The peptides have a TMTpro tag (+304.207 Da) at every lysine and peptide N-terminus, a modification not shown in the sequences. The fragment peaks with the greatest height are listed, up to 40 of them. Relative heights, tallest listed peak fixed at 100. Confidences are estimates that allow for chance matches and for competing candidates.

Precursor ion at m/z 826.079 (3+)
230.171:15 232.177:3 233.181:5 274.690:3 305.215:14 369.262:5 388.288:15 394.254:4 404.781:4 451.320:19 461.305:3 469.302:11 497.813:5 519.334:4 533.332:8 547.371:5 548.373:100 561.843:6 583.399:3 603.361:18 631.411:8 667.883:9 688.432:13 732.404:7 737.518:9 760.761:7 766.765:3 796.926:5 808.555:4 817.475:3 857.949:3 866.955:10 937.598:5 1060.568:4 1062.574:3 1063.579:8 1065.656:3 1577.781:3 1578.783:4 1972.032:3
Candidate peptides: {"KAEGAGT[Phospho]EEEGT[Phospho]PK": "99%"}
Bond coverage: 8 of 13
Source protein: Brain acid soluble protein 1 (Basp1, Q91XV3)
Position in protein: 25-38
Taxon: Mus musculus
Observed mass: 2475.215 Da
Annotated peaks:
230.171 15 ?
232.177 3 ?
233.181 5 ?
274.690 3 y2^2
305.215 14 cleaved tag
369.262 5 b1^2
388.288 15 ?
394.254 4 ?
404.781 4 b2^2
451.320 19 y1
461.305 3 ?
469.302 11 b3^2
497.813 5 b4^2
519.334 4 ?
533.332 8 b5^2
547.371 5 ?
548.373 100 y2
561.843 6 b6^2
583.399 3 ?
603.361 18 b7-H3PO4^2
631.411 8 y3-H3PO4
667.883 9 b8-H3PO4^2
688.432 13 y4-H3PO4
732.404 7 b9-H3PO4^2
737.518 9 b1
760.761 7 ?
766.765 3 ?
796.926 5 b10-H3PO4^2
808.555 4 b2
817.475 3 y5-H3PO4
857.949 3 ?
866.955 10 ?
937.598 5 b3
1060.568 4 ?
1062.574 3 ?
1063.579 8 ?
1065.656 3 b5
1577.781 3 ?
1578.783 4 ?
1972.032 3 ?

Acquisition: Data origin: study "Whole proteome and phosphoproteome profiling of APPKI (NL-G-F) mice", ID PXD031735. The sample analysed here came from Mus musculus. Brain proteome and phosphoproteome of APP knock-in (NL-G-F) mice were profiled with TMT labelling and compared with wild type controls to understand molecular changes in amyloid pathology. Sample details: material: brain. The protease here was trypsin. The peptide ions were fragmented by HCD; the mass spectrometer was Q Exactive HF.